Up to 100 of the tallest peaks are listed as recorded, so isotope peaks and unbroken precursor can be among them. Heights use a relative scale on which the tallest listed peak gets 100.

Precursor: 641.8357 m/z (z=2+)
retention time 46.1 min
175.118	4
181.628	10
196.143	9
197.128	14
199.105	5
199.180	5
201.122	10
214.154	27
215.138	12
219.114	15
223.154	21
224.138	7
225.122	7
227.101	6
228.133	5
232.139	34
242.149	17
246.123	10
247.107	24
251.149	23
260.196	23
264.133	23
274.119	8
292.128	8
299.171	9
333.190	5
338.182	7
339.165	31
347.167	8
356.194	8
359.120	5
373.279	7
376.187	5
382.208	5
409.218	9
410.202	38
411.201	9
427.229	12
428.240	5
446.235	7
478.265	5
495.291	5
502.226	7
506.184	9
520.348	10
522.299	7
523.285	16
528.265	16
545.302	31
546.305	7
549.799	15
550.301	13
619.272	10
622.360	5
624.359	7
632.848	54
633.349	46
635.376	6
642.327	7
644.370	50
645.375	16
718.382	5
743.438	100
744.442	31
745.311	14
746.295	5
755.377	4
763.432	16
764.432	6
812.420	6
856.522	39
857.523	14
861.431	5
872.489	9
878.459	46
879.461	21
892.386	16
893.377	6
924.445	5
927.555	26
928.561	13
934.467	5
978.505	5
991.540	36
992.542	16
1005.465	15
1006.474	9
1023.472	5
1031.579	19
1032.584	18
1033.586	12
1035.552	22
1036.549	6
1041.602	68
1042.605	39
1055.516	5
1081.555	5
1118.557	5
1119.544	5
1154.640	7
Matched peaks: y(2) 260.196, a(2) 264.133, b(2)-H2O 274.119, b(2) 292.128, internal DQD 359.120, y(3) 373.279, internal DFI 376.187, b(4)-H2O 502.226, internal DQDF 506.184, y(4) 520.348, y(5) 635.376, b(6)-H2O 745.311, b(6)-NH3 746.295, y(6) 763.432, y(6) M+1 764.432, y(7)-NH3 861.431, y(7) 878.459, y(7) M+1 879.461, b(7)-H2O 892.386, y(8) 991.540, y(8) M+1 992.542, b(8)-H2O 1005.465, b(8)-H2O M+1 1006.474, b(8) 1023.472, b(9)-H2O 1118.557
Leading candidate: QYIDQDFILK [confident]
Formula: C60H91N13O18
Calculated mass: 1281.6605 Da
Precursor error: -2.8 ppm
Intensity explained: 21%
Bonds covered: 7 of 9
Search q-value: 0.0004

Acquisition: Sample: Saccharomyces cerevisiae. Recorded for this sample: strain: BY4741; material: isolated vacuoles; genotype: vps35 deletion; time: stationary phase. The peptides come from proteins digested with trypsin. The fragmentation method was HCD, and the measurements were made on Orbitrap Eclipse.